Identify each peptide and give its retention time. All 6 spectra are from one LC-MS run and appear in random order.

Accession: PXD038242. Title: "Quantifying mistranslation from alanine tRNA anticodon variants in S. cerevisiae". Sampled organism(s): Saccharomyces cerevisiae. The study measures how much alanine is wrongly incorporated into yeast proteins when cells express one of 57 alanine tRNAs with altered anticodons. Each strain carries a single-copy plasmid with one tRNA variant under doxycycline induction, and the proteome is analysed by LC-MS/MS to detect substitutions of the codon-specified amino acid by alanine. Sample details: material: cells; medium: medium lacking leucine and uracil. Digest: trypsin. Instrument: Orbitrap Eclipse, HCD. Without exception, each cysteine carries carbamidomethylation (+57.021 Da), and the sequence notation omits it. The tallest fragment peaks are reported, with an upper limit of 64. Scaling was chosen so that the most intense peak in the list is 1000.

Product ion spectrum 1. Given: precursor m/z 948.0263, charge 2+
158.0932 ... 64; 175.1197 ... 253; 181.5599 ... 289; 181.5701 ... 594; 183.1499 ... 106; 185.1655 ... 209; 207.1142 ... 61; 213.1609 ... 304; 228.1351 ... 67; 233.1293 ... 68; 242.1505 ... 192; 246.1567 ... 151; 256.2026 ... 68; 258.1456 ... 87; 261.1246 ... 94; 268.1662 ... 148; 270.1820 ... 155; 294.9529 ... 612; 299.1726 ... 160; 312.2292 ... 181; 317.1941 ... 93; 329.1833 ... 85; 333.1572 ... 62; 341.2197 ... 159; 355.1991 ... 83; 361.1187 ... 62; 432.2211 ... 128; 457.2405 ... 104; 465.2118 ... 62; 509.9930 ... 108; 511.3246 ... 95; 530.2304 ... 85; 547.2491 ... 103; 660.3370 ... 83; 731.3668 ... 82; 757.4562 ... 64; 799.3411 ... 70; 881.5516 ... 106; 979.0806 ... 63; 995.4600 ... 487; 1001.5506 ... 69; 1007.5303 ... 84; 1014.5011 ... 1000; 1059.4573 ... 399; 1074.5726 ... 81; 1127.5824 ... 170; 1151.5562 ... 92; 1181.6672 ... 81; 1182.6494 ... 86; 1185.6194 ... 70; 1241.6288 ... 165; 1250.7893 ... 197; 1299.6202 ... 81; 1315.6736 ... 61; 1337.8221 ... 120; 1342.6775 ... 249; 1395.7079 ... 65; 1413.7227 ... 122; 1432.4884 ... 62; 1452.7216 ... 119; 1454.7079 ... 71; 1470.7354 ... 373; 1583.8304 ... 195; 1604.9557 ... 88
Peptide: VLVLGATNLPWAIDDAAR
Estimated confidence: almost certain, 99%
Alternatives: none close
Fragment ions: {"175.1197": "y1", "246.1567": "y2", "317.1941": "y3", "432.2211": "y4", "547.2491": "y5", "660.3370": "y6", "731.3668": "y7", "1014.5011": "y9", "1127.5824": "y10", "1241.6288": "y11", "1342.6775": "y12", "1413.7227": "y13", "1470.7354": "y14", "1583.8304": "y15", "213.1609": "b2", "312.2292": "b3", "881.5516": "b9", "158.0932": "y1-NH3", "1395.7079": "y13-H2O", "1452.7216": "y14-H2O", "185.1655": "a2", "228.1351": "internal NL", "242.1505": "internal LGA", "270.1820": "internal VLG", "329.1833": "internal TNL", "341.2197": "internal VLGA"}
RT (min): 86.9

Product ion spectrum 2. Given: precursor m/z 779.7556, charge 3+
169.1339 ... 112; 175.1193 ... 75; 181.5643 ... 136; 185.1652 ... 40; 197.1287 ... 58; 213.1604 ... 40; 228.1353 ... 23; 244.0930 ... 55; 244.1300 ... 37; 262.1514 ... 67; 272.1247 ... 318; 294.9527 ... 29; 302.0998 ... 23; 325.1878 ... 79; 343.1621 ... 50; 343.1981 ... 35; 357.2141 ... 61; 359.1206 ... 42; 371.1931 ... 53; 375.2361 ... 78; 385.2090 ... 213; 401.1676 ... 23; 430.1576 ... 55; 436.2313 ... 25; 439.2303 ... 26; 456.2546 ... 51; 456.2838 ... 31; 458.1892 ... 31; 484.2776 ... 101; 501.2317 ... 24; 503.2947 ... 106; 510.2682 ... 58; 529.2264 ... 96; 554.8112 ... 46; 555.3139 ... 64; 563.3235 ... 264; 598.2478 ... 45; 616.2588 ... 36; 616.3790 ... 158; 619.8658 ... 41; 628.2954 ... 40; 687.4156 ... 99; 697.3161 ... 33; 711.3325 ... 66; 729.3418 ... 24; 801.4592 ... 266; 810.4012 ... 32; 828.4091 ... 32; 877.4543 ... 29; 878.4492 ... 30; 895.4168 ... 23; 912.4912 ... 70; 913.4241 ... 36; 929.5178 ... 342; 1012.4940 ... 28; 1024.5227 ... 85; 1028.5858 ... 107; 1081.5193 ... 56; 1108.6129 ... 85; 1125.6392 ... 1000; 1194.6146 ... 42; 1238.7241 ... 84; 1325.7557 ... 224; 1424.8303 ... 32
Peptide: GDVIVADDQVSLPVQNALQLSR
Estimated confidence: almost certain, 99%
Alternatives: none close
Fragment ions: {"175.1193": "y1", "262.1514": "y2", "375.2361": "y3", "503.2947": "y4", "616.3790": "y5", "687.4156": "y6", "801.4592": "y7", "929.5178": "y8", "1028.5858": "y9", "1125.6392": "y10", "563.3235": "y10++", "1238.7241": "y11", "619.8658": "y11++", "1325.7557": "y12", "1424.8303": "y13", "272.1247": "b3", "385.2090": "b4", "484.2776": "b5", "555.3139": "b6", "913.4241": "b9", "1012.4940": "b10", "912.4912": "y8-NH3", "456.2546": "y8-H2O++", "1108.6129": "y10-NH3", "554.8112": "y10-NH3++", "895.4168": "b9-H2O", "1081.5193": "b11-H2O", "244.1300": "a3", "357.2141": "a4", "456.2838": "a5", "169.1339": "internal PV-CO", "185.1652": "internal VI-CO", "197.1287": "internal PV", "213.1604": "internal VI", "228.1353": "internal QV", "244.0930": "internal DQ", "302.0998": "internal ADD", "325.1878": "internal PVQ", "343.1621": "internal DQV", "359.1206": "internal DDQ", "401.1676": "internal VADD", "430.1576": "internal ADDQ", "439.2303": "internal PVQN", "458.1892": "internal DDQV", "510.2682": "internal PVQNA"}
RT (min): 77.3

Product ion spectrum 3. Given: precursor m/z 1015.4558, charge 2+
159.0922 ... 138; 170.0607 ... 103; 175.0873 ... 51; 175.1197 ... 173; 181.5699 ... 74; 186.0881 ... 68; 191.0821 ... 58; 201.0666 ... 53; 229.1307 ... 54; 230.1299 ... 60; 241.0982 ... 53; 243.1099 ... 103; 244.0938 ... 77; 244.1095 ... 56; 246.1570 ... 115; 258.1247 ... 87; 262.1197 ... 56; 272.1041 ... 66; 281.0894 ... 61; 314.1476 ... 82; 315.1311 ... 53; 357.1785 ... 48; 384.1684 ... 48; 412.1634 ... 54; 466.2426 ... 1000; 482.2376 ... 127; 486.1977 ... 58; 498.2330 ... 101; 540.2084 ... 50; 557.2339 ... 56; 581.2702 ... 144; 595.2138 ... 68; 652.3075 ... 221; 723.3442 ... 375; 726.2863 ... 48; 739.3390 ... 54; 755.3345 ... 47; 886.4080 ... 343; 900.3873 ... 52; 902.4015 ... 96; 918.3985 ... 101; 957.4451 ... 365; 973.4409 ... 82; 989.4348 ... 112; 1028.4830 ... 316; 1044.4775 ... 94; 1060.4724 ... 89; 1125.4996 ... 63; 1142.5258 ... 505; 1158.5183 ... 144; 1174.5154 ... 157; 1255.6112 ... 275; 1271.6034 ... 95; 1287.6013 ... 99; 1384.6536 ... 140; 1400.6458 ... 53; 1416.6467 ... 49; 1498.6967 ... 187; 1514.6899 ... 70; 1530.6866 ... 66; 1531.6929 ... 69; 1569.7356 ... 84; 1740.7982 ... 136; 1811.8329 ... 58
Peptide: WAGNSNELNAAYAADGYSR
Estimated confidence: almost certain, 99%
Alternatives: none close
Fragment ions: {"175.1197": "y1", "482.2376": "y4", "739.3390": "y7", "902.4015": "y8", "973.4409": "y9", "1044.4775": "y10", "1158.5183": "y11", "1271.6034": "y12", "1400.6458": "y13", "1514.6899": "y14", "258.1247": "b2", "412.1634": "b4-NH3", "230.1299": "a2", "159.0922": "immonium W"}
RT (min): 51.3

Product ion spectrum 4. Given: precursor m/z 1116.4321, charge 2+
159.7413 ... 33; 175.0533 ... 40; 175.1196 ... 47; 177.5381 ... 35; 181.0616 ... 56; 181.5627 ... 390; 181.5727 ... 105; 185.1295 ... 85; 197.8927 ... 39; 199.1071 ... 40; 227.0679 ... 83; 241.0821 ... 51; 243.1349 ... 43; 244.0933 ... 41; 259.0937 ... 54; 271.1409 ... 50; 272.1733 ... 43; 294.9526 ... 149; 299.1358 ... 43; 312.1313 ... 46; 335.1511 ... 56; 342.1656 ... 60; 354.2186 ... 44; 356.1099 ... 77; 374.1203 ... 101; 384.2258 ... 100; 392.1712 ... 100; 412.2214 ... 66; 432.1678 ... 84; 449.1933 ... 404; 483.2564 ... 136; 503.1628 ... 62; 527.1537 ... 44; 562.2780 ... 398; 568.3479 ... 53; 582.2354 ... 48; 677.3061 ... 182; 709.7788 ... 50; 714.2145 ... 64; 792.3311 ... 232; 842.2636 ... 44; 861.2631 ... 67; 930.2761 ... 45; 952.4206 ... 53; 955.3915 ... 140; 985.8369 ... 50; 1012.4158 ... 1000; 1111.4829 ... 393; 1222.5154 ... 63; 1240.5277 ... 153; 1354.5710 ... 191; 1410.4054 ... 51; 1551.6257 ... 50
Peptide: EDEENNM[+15.9949]NEVGYDDIGGCR
Estimated confidence: almost certain, 99%
Alternatives: none close
Fragment ions: {"175.1196": "y1", "335.1511": "y2", "392.1712": "y3", "449.1933": "y4", "562.2780": "y5", "677.3061": "y6", "792.3311": "y7", "955.3915": "y8", "1012.4158": "y9", "1111.4829": "y10", "1240.5277": "y11", "1354.5710": "y12", "374.1203": "b3", "503.1628": "b4", "432.1678": "y4-NH3", "1222.5154": "y11-H2O", "227.0679": "b2-H2O", "356.1099": "b3-H2O", "861.2631": "b7-NH3", "241.0821": "internal EE-H2O", "244.0933": "internal EN", "259.0937": "internal EE"}
RT (min): 33.5

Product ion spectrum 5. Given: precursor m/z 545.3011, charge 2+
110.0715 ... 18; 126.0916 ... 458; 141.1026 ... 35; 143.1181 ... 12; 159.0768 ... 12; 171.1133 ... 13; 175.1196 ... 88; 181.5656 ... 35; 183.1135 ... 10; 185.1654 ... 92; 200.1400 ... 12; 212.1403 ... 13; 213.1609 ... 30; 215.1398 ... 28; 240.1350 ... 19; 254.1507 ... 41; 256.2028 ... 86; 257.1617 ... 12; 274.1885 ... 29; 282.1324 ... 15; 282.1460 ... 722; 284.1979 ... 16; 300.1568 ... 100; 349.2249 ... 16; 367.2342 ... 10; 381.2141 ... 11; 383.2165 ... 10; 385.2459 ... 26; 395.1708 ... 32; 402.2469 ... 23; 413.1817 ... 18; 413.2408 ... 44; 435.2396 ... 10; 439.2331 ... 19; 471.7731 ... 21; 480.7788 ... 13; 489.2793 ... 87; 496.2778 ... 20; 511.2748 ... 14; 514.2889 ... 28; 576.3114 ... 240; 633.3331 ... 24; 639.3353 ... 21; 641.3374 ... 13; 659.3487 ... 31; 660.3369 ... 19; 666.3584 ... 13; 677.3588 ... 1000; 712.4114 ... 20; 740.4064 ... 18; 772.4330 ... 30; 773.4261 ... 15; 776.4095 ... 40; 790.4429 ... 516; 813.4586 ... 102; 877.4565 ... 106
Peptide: [+42.0106]-SK[+42.0106]ITSSQVR
Estimated confidence: almost certain, 99%
Alternatives: none close
Fragment ions: {"175.1196": "y1", "274.1885": "y2", "402.2469": "y3", "489.2793": "y4", "576.3114": "y5", "677.3588": "y6", "790.4429": "y7", "480.7788": "y8++", "300.1568": "b2", "413.2408": "b3", "514.2889": "b4", "257.1617": "y2-NH3", "659.3487": "y6-H2O", "660.3369": "y6-NH3", "772.4330": "y7-H2O", "471.7731": "y8-H2O++", "282.1460": "b2-H2O", "496.2778": "b4-H2O", "385.2459": "a3", "215.1398": "internal IT", "256.2028": "internal K[+42.0106]I-CO", "284.1979": "internal K[+42.0106]I", "126.0916": "immonium K(ac)-NH3", "143.1181": "immonium K(ac)"}
RT (min): 32.2

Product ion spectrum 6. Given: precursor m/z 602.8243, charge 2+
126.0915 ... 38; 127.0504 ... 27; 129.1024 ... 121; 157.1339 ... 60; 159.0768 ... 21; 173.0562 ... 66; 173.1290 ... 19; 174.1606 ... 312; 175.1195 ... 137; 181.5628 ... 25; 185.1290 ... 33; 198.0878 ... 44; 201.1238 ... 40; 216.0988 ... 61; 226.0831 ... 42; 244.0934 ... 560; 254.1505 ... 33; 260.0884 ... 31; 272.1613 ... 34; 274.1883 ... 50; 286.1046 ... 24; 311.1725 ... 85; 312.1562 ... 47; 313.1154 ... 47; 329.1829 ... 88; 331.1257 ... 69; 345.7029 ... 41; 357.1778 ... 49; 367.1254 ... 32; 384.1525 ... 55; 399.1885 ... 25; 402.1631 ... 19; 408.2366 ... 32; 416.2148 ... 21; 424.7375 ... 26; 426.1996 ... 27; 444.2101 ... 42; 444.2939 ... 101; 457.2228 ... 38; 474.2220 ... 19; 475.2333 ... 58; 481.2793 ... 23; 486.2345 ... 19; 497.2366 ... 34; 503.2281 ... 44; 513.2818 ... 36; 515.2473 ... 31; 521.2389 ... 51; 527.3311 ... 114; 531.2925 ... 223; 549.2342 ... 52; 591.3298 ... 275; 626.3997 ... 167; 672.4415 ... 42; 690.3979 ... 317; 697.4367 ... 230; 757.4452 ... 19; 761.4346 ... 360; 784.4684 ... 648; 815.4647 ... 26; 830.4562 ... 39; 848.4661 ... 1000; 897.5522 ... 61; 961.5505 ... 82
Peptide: GDALSAVM[+15.9949]K[+42.0106]VR
Estimated confidence: almost certain, 99%
Alternatives: none close
Fragment ions: {"175.1195": "y1", "274.1883": "y2", "444.2939": "y3", "591.3298": "y4", "690.3979": "y5", "345.7029": "y5++", "761.4346": "y6", "848.4661": "y7", "424.7375": "y7++", "961.5505": "y8", "481.2793": "y8++", "173.0562": "b2", "244.0934": "b3", "357.1778": "b4", "444.2101": "b5", "515.2473": "b6", "527.3311": "y4-CH4SO", "626.3997": "y5-CH4SO", "697.4367": "y6-CH4SO", "784.4684": "y7-CH4SO", "830.4562": "y7-H2O", "897.5522": "y8-CH4SO", "226.0831": "b3-H2O", "426.1996": "b5-H2O", "497.2366": "b6-H2O", "457.2228": "b9-H2O++", "216.0988": "a3", "329.1829": "a4", "416.2148": "a5", "157.1339": "internal AL-CO", "159.0768": "internal SA", "173.1290": "internal LS-CO", "185.1290": "internal AL", "201.1238": "internal LS", "254.1505": "internal ALS-H2O", "272.1613": "internal ALS", "126.0915": "immonium K(ac)-NH3"}
RT (min): 42.6